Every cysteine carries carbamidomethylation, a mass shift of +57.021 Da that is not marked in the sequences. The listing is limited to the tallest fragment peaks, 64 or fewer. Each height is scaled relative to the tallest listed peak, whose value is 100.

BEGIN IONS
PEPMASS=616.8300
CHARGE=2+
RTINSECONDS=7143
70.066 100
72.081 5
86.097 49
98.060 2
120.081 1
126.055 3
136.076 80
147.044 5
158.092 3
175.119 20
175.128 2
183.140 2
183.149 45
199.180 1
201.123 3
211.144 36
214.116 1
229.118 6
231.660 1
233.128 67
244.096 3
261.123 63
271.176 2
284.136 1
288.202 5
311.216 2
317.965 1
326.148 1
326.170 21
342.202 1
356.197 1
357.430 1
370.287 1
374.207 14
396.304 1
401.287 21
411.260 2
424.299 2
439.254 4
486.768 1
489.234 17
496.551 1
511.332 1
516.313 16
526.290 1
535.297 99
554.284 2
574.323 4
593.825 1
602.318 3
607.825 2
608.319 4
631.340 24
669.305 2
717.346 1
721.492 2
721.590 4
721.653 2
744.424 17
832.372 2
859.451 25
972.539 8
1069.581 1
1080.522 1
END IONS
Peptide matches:
- YPLDLDDILR (prob. 0.99)
Elemental formula: C56H89N13O18
Bonds covered: 9 of 9
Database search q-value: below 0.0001
Protein: Probable phosphatase HAD1 (HAD1, J9VX38)
Taxon: Cryptococcus neoformans
Annotation:
175.119  y1
288.202  y2
401.287  y3
516.313  y4
631.340  y5
744.424  y6
859.451  y7
972.539  y8
486.768  y8 2+
1069.581  y9
535.297  y9 2+
261.123  b2
374.207  b3
489.234  b4
602.318  b5
717.346  b6
832.372  b7
158.092  y1-NH3
271.176  y2-NH3
526.290  y9-H2O 2+
356.197  b3-H2O
233.128  a2
574.323  a5
607.825  p-H2O 2+
608.319  p-NH3 2+
183.149  internal PL-CO
201.123  internal LD-CO
211.144  internal PL
229.118  internal LD
326.170  internal PLD
342.202  internal LDL
439.254  internal PLDL
554.284  internal PLDLD
669.305  internal PLDLDD
70.066  imm(P)
86.097  imm(L/I)
136.076  imm(Y)

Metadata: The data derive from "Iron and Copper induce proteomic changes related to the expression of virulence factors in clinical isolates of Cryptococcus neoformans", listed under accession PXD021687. This one is from Cryptococcus neoformans VNI. The sample: strain: clinical isolate 2807 (VNI); material: cytoplasmic protein extract of yeast cells; medium: minimal medium. Enzyme: trypsin. Mass spectrometer: Q Exactive HF.